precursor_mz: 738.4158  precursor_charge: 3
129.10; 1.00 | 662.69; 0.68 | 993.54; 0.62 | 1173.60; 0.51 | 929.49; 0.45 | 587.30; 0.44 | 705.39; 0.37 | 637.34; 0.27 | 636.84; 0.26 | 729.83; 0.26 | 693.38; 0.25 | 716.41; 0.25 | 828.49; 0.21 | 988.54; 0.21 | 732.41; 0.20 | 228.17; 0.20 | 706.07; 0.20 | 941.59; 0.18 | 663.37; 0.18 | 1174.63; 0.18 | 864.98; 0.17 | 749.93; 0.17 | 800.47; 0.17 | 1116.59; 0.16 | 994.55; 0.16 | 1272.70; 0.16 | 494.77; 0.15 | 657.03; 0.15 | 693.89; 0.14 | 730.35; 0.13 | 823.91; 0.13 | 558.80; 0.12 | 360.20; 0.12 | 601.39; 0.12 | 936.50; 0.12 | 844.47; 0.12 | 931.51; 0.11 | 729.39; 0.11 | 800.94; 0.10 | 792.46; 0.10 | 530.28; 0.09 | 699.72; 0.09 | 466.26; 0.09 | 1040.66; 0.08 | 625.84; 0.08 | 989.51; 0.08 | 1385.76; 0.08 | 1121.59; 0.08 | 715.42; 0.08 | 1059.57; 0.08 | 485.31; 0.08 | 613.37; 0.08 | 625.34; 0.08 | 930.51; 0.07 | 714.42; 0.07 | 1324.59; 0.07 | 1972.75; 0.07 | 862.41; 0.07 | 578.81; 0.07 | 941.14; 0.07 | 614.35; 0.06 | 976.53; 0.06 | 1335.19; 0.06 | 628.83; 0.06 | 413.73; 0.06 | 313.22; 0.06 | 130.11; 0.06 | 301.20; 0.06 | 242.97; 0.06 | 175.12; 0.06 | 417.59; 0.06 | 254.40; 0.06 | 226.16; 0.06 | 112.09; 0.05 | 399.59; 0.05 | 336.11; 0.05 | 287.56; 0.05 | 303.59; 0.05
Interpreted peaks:
y1	175.12
y3	360.20
y5	601.39
y5++	301.20
y6	716.41
y7	844.47
y8	931.51
y8++	466.26
y9	988.54
y9++	494.77
y10	1059.57
y10++	530.28
y11	1116.59
y11++	558.80
y12	1173.60
y12++	587.30
y13++	636.84
y14	1385.76
y14++	693.38
y15++	749.93
y16++	800.47
y17++	864.98
y18++	929.49
y19++	993.54
y19+++	662.69
y20+++	705.39
b2	228.17
b4	485.31
b5	614.35
b6	715.42
b7	828.49
b8	941.59
b9	1040.66
b12++	613.37
y7-H2O++	413.73
prec-H2O+++	732.41
immonium R-NH3	112.09
y13++ iso1	637.34
Top hit: VKKEETIIVGGAGSQDKINAR 0.99
Modifications: none
Error: +3.6 ppm
Explained intensity: 61%
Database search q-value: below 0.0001

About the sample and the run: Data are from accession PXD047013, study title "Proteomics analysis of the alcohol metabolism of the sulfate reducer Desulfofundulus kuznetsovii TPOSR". Sample species: Desulfofundulus sp. TPOSR. Experimental condition: strain: TPOSR (DSM 110707); genome: GCF_011393055.1; material: cells; treatment: lactate (20 mM) as electron donor; time: mid-exponential phase. Proteins were subjected to digestion with trypsin. Acquired on Orbitrap Exploris 480 with HCD.